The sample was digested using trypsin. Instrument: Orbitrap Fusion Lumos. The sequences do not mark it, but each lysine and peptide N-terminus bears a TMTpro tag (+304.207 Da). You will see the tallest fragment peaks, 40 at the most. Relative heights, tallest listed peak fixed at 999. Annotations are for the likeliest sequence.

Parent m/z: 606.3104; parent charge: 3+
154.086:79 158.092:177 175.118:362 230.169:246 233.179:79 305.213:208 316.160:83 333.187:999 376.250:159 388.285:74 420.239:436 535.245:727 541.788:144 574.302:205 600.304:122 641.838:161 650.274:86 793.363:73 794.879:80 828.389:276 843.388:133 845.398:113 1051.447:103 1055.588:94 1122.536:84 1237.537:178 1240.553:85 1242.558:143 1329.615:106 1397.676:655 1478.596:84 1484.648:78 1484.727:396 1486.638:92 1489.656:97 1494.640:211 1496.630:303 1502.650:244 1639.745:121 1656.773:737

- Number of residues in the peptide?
  Residues: 11.

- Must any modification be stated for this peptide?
  Yes, record deamidation on N1.

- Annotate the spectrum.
  m/z 175.118: y1 +R
m/z 333.187: y3 +AS
m/z 535.245: y5 +SD
m/z 650.274: y6 +D
m/z 541.788: y7 2+ +K
m/z 1397.676: y10 +GEE
m/z 420.239: b1 +N[+0.9840]
m/z 641.838: b6 2+
m/z 1484.727: b8 +SD
m/z 158.092: y1-NH3
m/z 316.160: y3-NH3
m/z 600.304: prec-H2O 3+
m/z 305.213: whole tag

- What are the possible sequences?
  N[+0.9840]GEEKDSDASR [99%]

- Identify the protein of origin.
  Leiomodin-1 (Lmod1, Q8BVA4), residues 100 to 110.